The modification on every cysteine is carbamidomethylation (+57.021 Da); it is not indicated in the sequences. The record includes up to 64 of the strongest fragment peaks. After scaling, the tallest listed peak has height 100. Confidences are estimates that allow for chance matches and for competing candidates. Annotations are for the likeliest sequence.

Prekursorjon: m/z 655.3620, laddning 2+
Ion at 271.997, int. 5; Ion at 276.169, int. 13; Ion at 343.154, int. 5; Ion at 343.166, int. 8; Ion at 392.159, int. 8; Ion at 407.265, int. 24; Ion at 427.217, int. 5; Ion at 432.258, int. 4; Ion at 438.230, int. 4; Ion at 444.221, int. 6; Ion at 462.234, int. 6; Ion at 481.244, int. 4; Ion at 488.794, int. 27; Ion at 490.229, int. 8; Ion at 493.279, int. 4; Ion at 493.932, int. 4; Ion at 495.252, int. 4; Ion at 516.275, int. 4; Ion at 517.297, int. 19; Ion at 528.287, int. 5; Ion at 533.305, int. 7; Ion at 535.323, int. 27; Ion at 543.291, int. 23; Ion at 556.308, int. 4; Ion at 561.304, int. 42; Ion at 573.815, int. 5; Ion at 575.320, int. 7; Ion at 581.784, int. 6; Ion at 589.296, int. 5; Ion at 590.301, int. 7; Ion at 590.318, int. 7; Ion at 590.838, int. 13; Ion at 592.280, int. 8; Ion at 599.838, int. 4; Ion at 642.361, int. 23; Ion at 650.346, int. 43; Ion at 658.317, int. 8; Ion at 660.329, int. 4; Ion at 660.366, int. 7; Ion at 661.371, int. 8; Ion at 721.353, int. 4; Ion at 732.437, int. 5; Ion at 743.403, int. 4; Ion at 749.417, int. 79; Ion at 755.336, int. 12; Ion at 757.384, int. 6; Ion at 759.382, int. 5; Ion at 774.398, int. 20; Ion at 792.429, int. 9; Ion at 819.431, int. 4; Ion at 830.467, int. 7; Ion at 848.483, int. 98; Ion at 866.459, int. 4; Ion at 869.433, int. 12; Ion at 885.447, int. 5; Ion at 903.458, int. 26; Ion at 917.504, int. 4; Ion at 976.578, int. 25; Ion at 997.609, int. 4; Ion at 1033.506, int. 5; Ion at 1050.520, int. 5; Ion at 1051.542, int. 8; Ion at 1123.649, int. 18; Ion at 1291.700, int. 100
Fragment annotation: 276.169 int. FK; 407.265 y3; 432.258 int. GFKV; 444.221 b4-H2O; 462.234 b4; 488.794 y8^2+; 490.229 int. VDQF; 533.305 a5; 535.323 y4; 543.291 b5-H2O; 561.304 b5; 590.838 y10^2+; 642.361 b6-H2O; 650.346 y5; 660.366 b6; 749.417 y6; 757.384 b7-H2O; 830.467 y7-H2O; 848.483 y7; 885.447 b8-H2O; 903.458 b8; 976.578 y8; 1033.506 b9-NH3; 1050.520 b9; 1123.649 y9
Peptide call: EGFKVVDQFLK, firm, 99%
Modified residues: none; Calculated monoisotopic mass: 1308.7078 Da; Error: +1.3 ppm; Share of listed intensity explained: 61%; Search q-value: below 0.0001; Neutral mass: 1308.709 Da

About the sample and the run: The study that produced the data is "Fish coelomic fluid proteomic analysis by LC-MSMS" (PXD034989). Proteins were proteolysed with trypsin. Measurements were performed with timsTOF Pro as the instrument.